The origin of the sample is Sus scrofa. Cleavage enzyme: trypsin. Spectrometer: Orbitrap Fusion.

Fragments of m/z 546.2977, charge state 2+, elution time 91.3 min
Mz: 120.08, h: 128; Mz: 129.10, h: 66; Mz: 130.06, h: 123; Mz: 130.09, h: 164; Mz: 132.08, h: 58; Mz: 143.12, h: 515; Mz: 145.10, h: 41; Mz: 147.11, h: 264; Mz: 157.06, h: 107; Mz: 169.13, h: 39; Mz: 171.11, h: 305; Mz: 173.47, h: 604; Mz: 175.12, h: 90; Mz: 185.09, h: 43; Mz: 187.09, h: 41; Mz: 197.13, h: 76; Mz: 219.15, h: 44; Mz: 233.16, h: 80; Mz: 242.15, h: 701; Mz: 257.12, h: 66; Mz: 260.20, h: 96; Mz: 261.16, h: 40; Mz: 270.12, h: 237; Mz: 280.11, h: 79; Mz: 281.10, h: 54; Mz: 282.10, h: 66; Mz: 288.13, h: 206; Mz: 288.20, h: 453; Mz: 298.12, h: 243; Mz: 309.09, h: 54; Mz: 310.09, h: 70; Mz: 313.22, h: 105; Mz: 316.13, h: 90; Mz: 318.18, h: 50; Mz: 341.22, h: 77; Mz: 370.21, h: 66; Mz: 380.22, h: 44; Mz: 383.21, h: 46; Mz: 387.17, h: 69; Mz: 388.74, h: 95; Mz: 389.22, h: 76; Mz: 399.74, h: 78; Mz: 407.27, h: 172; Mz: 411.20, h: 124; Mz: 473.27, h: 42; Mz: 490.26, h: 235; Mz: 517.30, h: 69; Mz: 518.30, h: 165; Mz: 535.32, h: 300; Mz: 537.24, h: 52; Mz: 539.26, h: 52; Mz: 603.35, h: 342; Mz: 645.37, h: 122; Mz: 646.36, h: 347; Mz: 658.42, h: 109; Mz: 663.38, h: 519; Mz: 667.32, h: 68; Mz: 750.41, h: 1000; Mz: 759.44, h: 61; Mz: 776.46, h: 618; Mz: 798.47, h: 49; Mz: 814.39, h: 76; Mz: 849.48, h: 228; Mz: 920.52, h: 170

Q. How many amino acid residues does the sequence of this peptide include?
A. Residue count: 8.

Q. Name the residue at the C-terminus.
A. The residue is lysine (K).

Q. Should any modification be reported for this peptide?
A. No reportable modification.

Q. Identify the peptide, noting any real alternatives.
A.
1. EWLQQFIK: 0.99

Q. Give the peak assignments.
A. 120.08: immonium F; 129.10: y1-H2O; 130.09: y1-NH3; 147.11: y1; 260.20: y2; 288.13: a2; 298.12: b2-H2O; 316.13: b2; 370.21: LQQ internal; 380.22: y6-NH3++; 388.74: y6++; 389.22: QFI internal; 407.27: y3; 411.20: b3-H2O; 473.27: y7-NH3++; 518.30: y4-NH3; 535.32: y4; 539.26: b4-H2O; 646.36: y5-NH3; 663.38: y5; 667.32: b5-H2O; 759.44: y6-NH3; 776.46: y6; 814.39: b6-H2O
Likely co-fragmented peptide: GLAVFISDIR (2+, m/z 545.82): 171.11: b2; 175.12: y1; 242.15: b3; 288.20: y2; 341.22: b4; 490.26: y4; 603.35: y5; 750.41: y6; 849.48: y7; 920.52: y8